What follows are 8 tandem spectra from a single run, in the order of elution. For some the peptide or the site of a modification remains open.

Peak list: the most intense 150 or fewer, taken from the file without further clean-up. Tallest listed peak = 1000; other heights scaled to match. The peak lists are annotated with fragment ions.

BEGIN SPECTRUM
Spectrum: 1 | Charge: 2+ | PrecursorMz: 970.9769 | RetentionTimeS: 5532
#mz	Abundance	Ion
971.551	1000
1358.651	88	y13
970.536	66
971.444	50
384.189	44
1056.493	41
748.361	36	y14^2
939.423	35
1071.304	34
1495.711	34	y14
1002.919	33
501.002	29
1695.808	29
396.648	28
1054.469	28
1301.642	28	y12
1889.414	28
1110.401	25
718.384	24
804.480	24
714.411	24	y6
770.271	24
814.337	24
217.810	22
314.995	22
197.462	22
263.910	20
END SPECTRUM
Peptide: FVAQHGNDGDSVLLTPDR, probability 60% / something else, probability 40%

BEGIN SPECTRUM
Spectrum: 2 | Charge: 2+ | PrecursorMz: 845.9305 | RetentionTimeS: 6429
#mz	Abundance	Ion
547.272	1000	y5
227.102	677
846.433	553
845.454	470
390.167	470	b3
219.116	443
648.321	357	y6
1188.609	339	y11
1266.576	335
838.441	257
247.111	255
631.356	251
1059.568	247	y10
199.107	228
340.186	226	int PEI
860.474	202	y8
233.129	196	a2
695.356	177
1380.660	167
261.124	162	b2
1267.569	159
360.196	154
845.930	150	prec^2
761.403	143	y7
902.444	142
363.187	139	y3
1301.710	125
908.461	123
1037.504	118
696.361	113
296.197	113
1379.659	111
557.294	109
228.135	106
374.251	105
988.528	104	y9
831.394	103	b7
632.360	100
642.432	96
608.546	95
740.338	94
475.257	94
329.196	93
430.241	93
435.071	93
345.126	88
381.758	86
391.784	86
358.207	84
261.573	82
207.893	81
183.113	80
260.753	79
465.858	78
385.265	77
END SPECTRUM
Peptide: YPEIEAQVLTPSSEK, probability 99%
Molecular formula: C75H119N17O27 | Monoisotopic mass: 1689.8461 Da | Error: +0.2 ppm | Matched intensity: 36%

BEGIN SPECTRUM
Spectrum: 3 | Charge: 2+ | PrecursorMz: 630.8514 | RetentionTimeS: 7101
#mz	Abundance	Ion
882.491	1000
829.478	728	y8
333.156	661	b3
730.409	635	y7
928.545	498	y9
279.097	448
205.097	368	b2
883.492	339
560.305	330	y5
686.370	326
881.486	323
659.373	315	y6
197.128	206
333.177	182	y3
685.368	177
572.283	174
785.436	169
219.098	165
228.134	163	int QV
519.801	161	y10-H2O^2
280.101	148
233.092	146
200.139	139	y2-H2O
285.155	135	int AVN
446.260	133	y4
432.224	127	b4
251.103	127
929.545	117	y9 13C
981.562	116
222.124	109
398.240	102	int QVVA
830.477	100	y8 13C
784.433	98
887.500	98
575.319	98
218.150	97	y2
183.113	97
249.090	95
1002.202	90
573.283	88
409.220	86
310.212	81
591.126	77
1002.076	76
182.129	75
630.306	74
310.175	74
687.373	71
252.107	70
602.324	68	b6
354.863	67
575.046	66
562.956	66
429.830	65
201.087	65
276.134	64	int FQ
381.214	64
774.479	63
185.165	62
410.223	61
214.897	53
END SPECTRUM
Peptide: GFQVVAVNLDAK, probability 99%
Molecular formula: C57H93N15O17 | Monoisotopic mass: 1259.6874 Da | Error: +0.7 ppm | Matched intensity: 46%
Likely also present: YDVPVIYYAR (2+), giving b2 279.097, y3 409.220, y4 572.283, y5 685.368, b6 687.373, y6 784.433, y7 881.486

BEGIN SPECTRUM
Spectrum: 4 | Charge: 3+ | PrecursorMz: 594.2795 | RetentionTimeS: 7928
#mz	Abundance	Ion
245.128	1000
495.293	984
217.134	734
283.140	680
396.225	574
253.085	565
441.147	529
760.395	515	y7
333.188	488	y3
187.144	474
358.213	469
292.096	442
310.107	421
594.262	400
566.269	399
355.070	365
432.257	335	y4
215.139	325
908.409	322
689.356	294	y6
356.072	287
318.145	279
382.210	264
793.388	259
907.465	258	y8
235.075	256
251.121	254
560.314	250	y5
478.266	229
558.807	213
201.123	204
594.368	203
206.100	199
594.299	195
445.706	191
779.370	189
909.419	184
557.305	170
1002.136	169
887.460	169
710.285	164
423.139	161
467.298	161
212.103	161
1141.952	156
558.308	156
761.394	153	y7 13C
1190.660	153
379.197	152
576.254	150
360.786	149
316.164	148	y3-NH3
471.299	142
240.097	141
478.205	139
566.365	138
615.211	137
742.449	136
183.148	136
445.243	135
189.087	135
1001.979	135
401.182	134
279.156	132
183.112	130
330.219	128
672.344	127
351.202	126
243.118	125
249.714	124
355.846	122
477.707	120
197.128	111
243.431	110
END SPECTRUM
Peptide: GGGTNMLDQFAEQVGTR, probability 90%
Molecular formula: C73H117N23O27S | Monoisotopic mass: 1779.8210 Da | Error: -2.4 ppm | Matched intensity: 13%

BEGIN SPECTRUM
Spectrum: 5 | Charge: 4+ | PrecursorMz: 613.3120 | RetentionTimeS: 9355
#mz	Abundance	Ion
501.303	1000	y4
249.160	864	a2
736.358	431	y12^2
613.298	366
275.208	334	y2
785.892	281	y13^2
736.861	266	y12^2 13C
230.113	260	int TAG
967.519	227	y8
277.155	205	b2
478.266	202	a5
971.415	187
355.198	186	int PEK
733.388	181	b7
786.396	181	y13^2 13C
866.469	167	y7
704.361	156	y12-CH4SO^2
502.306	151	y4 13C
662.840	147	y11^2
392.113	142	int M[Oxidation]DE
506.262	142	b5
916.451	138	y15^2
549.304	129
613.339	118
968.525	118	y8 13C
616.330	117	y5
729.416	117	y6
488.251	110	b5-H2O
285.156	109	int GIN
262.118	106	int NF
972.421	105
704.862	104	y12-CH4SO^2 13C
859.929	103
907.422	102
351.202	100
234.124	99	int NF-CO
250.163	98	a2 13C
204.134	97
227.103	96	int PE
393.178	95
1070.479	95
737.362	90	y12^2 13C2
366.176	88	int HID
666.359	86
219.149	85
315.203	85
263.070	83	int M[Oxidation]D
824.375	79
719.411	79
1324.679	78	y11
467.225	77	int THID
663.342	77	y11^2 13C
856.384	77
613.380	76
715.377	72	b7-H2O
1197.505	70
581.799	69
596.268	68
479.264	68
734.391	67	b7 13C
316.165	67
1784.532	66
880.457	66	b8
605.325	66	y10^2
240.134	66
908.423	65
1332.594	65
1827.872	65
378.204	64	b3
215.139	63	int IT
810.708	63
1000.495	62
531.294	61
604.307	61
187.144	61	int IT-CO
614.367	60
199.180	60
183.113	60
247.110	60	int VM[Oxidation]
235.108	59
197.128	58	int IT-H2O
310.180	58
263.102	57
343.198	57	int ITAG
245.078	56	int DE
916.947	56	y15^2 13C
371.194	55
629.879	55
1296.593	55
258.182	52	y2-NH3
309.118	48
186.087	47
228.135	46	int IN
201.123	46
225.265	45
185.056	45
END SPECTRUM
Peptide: YITAGINFVM[Oxidation]DEITHIDPEKK, probability 99%
Molecular formula: C110H172N26O35S | Monoisotopic mass: 2449.2199 Da | Error: -0.4 ppm | Matched intensity: 68%

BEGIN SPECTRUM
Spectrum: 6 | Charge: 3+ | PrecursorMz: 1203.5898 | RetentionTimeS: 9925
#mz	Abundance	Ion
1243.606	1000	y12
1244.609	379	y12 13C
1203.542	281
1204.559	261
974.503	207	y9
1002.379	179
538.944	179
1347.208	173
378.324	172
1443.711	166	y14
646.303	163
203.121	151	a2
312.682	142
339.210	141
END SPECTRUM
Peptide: VMKDSTDVAEYLLTEHYVATVPGDAFGAPENLR, probability 60% / something else, probability 40%

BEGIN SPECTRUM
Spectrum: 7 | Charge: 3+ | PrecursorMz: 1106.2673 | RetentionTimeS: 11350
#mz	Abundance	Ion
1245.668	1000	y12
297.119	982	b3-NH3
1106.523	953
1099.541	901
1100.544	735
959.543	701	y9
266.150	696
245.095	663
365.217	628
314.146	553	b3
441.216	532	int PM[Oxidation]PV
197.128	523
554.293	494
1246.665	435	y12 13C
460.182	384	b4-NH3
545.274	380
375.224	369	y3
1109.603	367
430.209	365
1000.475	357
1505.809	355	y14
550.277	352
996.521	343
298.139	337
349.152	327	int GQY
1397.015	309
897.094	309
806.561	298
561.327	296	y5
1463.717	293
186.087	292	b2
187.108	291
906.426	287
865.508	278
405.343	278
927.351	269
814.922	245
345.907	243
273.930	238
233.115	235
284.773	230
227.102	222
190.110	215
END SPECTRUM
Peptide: QGQYIPM[Oxidation]PVEKQVAIIFIGTQGLLDSVDLK, probability 60% / something else, probability 40%

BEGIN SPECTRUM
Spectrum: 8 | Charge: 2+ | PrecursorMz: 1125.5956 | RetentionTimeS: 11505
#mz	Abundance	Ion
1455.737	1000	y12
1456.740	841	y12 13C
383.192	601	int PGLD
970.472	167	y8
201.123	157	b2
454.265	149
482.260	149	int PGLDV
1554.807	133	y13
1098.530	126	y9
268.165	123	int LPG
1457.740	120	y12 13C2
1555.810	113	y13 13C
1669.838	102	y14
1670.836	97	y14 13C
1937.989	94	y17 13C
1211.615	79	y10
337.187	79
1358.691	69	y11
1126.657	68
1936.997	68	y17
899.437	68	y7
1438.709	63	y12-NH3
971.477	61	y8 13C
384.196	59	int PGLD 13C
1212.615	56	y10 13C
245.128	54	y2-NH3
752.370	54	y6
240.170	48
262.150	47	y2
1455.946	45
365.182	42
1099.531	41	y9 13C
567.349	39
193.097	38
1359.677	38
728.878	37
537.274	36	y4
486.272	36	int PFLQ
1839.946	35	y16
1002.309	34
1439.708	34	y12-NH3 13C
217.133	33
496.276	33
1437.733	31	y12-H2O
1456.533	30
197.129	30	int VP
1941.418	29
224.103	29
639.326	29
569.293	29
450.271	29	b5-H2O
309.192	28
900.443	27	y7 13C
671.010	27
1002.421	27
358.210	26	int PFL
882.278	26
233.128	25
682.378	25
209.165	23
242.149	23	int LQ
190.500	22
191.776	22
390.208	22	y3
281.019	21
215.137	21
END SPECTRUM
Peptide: SILPGLDVPFLQAFNTFQSR, probability 99%
Molecular formula: C105H160N26O29 | Monoisotopic mass: 2249.1845 Da | Error: -3.5 ppm | Matched intensity: 82%

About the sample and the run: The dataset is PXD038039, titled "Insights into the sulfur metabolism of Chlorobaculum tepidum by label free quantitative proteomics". Species sampled: Chlorobaculum tepidum TLS. Sample details: material: whole cell lysate; time: 40 hours post incubation. Proteins were subjected to digestion with trypsin. MS/MS fragmentation: HCD.